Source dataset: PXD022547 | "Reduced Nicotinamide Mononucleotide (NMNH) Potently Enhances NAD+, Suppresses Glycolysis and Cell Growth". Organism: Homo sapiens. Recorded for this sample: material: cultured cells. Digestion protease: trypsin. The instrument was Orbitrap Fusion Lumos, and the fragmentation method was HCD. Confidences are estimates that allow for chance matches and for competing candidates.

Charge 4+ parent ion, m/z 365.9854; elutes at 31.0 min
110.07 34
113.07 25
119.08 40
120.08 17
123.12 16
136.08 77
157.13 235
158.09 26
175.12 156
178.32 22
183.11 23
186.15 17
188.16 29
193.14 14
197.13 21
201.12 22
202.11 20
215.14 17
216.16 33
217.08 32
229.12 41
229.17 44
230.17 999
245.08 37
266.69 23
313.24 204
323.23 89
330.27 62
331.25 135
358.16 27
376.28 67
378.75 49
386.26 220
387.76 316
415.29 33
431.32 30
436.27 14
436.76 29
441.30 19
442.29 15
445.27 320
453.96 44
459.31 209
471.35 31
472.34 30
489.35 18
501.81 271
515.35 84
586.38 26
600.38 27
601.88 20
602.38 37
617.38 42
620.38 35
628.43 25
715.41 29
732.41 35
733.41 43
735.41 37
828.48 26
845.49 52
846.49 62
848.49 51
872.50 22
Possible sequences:
* TK[TMT6plex]LDELK[TMT6plex]R: very strong
PTMs: a TMT 6/10/11-plex tag on K2 and a TMT 6/10/11-plex tag on K7
Monoisotopic mass: 1459.9128 Da
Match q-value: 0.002
Peak assignments:
175.12,y1
266.69,y2++
323.23,y3++
387.76,y4++
445.27,y5++
501.81,y6++
453.96,y7+++
459.31,b2
158.09,y1-NH3
515.35,y2-NH3
628.43,y3-NH3
378.75,y4-H2O++
872.50,y5-NH3
436.27,y5-H2O++
436.76,y5-NH3++
441.30,b2-H2O
442.29,b2-NH3
431.32,a2
358.16,internal-LDE
586.38,internal-K[TMT6plex]LD
230.17,cleaved tag